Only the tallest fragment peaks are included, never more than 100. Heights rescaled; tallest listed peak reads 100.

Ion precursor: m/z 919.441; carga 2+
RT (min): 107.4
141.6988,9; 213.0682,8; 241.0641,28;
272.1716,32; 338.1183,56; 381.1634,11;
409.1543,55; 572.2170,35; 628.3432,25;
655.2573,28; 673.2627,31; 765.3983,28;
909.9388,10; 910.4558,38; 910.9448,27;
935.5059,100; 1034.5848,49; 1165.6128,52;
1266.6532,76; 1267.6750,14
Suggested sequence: C(+39.99)PPAYTMVGLHNLEPR, fair
Interpreted peaks: 935.5059 -> y_8+ | 1266.6532 -> y_11+ | 338.1183 -> b_3+ | 409.1543 -> b_4+ | 1165.6128 -> y_10+ | 1034.5848 -> y_9+ | 572.2170 -> b_5+ | 272.1716 -> y_2+ | 673.2627 -> b_6+ | 655.2573 -> b_6-H2O+ | 765.3983 -> y_6+ | 241.0641 -> b_2+ | 628.3432 -> y_5+ | 213.0682 -> a_2+

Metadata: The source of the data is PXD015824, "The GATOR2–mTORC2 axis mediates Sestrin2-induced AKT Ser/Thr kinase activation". The sample under study is from Homo sapiens. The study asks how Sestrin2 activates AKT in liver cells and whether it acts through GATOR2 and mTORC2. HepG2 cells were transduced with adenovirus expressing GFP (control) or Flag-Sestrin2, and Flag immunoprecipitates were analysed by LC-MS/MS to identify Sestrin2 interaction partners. Sample conditions: strain: HepG2; material: cell lysate; extract: anti-Flag pull-down; time: 24 h after adenovirus. Enzymatic digestion was performed using trypsin. Fragment spectra were generated by HCD and measured on Orbitrap Fusion.